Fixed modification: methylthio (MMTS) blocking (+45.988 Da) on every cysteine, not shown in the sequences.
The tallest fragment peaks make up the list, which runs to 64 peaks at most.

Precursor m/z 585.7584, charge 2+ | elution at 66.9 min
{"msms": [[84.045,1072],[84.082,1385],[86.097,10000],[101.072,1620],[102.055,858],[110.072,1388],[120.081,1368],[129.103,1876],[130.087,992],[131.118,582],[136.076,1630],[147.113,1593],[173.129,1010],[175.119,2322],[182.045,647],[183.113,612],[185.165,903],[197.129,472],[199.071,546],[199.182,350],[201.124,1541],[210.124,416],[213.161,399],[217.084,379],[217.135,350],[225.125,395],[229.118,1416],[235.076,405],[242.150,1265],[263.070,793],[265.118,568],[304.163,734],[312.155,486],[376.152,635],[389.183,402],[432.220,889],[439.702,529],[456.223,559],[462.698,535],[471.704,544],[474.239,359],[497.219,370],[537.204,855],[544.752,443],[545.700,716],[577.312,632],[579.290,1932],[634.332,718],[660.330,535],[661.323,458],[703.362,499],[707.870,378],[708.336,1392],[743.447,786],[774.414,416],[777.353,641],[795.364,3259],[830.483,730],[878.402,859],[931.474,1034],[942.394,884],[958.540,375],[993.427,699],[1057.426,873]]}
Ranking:
1. LDM(ox)SEFQER [0.99]
Monoisotopic mass: 1169.5023 Da
Share of listed intensity explained: 58%
From protein: Mitochondrial disaggregase (CLPB, Q9H078)
Precursor neutral mass: 1169.502 Da
Stretches of unproven order: none
What each peak is: y1 175.119 | y2 304.163 | y3 432.220 | y4 579.290 | y5 708.336 | y6 795.364 | y7 942.394 | y7++ 471.704 | y8 1057.426 | b2 229.118 | b3 376.152 | y6-H2O 777.353 | y6-H2O++ 389.183 | y7-CH4SO 878.402 | y7-CH4SO++ 439.702 | y7-H2O++ 462.698 | y8-CH4SO 993.427 | b3-CH4SO 312.155 | a2 201.124 | internal SE-H2O 199.071 | internal SE 217.084 | internal M(ox)S 235.076 | internal DM(ox) 263.070 | imm. E-H2O 84.045 | imm. L/I 86.097 | imm. Q 101.072 | imm. E 102.055 | imm. F 120.081

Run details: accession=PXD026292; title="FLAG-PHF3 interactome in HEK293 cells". The sample was sourced from Homo sapiens. Sample conditions: strain: HEK293T; material: cells (anti-FLAG immunoprecipitate); treatment: empty vector control; time: 48 h after transfection; extract: glycine eluate, trypsin digest. Protein cleavage by trypsin. The mass spectrometer used was Q Exactive, with HCD as the fragmentation method.